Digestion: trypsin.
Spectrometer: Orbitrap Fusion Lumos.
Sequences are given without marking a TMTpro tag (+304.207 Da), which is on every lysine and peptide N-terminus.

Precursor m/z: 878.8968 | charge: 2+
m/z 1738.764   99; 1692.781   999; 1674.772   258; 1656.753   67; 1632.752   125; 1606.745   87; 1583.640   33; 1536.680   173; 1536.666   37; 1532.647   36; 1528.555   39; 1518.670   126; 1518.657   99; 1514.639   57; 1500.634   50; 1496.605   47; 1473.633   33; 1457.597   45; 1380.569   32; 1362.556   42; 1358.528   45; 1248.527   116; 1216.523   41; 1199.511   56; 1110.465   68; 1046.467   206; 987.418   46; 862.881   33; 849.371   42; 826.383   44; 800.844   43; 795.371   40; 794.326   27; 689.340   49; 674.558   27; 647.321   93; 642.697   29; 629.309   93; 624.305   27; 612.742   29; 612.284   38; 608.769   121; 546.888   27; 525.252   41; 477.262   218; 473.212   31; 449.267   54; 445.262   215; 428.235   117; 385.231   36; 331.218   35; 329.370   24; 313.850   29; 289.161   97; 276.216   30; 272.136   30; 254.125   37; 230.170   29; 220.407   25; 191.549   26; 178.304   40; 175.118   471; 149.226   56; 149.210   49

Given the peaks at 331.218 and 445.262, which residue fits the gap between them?
gap=114.044; residue=asparagine (N); residue mass=114.043

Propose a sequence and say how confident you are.
GDM(ox)EQNDSDNRR
Conf.: 0.99
Not ruled out: none in contention

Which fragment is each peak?
175.118 is y1, 331.218 is y2, 445.262 is y3, 647.321 is y5, 477.262 is b2, 1110.465 is b7, 428.235 is y3-NH3, 629.309 is y5-H2O, 987.418 is y8-NH3, 1216.523 is y10-CH4SO, 689.340 is b4-CH4SO, 1046.467 is b7-CH4SO, 1248.527 is b9-CH4SO, 1518.670 is b11-CH4SO, 449.267 is a2, 473.212 is internal SDNR

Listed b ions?
b2 and b7.

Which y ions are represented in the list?
y1, y2, y3 and y5.

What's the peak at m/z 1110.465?
m/z 1110.465 = b7; the first 7 residues (GDMEQND), charge 1+.